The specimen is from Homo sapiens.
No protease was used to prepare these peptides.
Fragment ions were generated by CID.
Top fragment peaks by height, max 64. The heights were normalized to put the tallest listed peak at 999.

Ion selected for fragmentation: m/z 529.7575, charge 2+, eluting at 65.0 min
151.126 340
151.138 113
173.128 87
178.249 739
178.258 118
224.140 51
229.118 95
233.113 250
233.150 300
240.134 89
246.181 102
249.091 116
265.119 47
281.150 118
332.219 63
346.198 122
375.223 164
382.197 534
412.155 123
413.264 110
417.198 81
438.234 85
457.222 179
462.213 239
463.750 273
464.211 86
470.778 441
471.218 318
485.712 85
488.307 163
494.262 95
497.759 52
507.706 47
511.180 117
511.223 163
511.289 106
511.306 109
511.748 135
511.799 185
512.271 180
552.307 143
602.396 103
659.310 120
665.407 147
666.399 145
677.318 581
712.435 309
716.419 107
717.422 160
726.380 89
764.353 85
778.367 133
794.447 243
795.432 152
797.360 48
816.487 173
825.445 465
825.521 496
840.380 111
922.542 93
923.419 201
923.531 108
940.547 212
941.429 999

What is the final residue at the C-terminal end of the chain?
V, valine.

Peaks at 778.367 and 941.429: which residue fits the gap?
They sit 163.062 apart, and that matches tyrosine (Y) (residue mass 163.063).

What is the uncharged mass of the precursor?
Multiplying (m/z − 1.00728) by 2 gives a neutral mass of 1057.500 Da.

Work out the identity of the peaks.
941.429 b8 | 677.318 b6 | 382.197 y3 | 923.419 b8-H2O | 512.271 b5-H2O | 511.223 y4-H2O | 778.367 b7 | 412.155 int. M[Oxidation]TY | 659.310 b6-H2O | 281.150 y2 | 840.380 y7-H2O | 173.128 a2 | 417.198 b4 | 497.759 parent-CH4SO++

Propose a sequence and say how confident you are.
SLDTLM[Oxidation]TYV (99%)
Another precursor seems to contribute: RLLETVIDV, 2+, precursor 529.32. Ions: 233.113 y2 | 346.198 y3 | 712.435 b6 | 825.521 b7 | 940.547 b8